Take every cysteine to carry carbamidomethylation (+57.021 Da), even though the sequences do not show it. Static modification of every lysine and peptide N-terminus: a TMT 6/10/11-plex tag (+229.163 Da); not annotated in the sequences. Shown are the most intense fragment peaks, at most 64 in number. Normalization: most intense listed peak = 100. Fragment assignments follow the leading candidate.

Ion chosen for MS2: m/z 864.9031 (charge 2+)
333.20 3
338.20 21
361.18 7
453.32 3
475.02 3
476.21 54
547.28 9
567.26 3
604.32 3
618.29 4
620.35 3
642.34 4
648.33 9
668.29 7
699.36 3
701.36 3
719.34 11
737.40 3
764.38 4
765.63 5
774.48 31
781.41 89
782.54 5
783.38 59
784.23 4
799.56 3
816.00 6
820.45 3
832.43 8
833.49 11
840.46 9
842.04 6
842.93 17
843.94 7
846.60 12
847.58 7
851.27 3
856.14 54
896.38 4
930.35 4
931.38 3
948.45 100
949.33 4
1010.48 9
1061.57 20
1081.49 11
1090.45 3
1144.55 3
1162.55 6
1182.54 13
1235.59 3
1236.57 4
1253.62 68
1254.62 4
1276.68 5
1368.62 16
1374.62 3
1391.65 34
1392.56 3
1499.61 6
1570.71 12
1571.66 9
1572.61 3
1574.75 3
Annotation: y2 +RY at 338.20, y3 +D at 453.32, y4 +N at 567.26, y5 +T at 668.29, y6 +I at 781.41, y7 +D at 896.38, y8 +N at 1010.48, y9 +A at 1081.49, y10 +T at 1182.54, y11 +A at 1253.62, y12 +D at 1368.62, b1 +M at 361.18, b2 +D at 476.21, b3 +A at 547.28, b4 +T at 648.33, b5 +A at 719.34, b6 +N at 833.49, b7 +D at 948.45, b8 +I at 1061.57, b9 +T at 1162.55, b10 +N at 1276.68, b11 +D at 1391.65, b12 2+ +R at 774.48, y6-NH3 at 764.38, y11-H2O at 1235.59, y11-NH3 at 1236.57, b5-H2O at 701.36, b7-H2O at 930.35, b9-H2O at 1144.55, b11-NH3 at 1374.62, a1 at 333.20, a4 at 620.35, p-H2O 2+ at 856.14, y6 isotope at 782.54, b7 isotope at 949.33, y11 isotope at 1254.62, b11 isotope at 1392.56
Top hit: MDATANDITNDRY
Posterior probability: 0.99
Modified residues: only the fixed ones
Formula: C68[13C]4H114N19[15N]O27S
Theoretical neutral mass: 1727.7988 Da
Error: -4.1 ppm
Intensity explained: 76%
Cleavages seen: 12 of 12
From protein: Protein disulfide-isomerase A4 (Pdia4, P38659)
Taxon: Rattus norvegicus
Measured neutral mass: 1727.792 Da
Cleavage: one end was not made by the enzyme

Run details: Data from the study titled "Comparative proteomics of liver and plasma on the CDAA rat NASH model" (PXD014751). Source species: Rattus norvegicus. Recorded for this sample: strain: Han Wistar (RjHan:WI); time: 12 weeks on diet; diet: CDAA and CSAA animals mixed in one TMT plex. Enzymatic digestion was performed using trypsin. Tandem mass spectra were obtained on Orbitrap Fusion Lumos by means of CID fragmentation. Fragments were measured at unit resolution, so match them within 0.5 m/z.